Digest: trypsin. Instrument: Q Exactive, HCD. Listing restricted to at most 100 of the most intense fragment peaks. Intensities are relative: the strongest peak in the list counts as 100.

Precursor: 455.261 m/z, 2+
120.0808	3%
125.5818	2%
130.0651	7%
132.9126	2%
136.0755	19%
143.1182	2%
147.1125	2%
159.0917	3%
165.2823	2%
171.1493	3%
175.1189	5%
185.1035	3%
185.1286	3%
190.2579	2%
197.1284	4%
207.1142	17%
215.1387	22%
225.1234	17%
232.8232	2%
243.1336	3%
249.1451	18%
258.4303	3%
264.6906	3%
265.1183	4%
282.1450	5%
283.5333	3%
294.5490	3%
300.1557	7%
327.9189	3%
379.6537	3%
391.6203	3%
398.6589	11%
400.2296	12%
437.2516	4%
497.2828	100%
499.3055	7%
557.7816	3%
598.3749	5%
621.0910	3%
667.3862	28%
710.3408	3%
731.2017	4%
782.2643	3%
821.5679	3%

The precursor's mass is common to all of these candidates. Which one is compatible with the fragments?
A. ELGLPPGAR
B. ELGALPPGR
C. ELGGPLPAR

Result: A, ELGLPPGAR.

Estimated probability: 0.99
Explained peaks: y1 175.1189; y4 400.2296; y5 497.2828; y5²⁺ 249.1451; y7 667.3862; b2 243.1336; b3 300.1557; b2-H2O 225.1234; b3-H2O 282.1450; a2 215.1387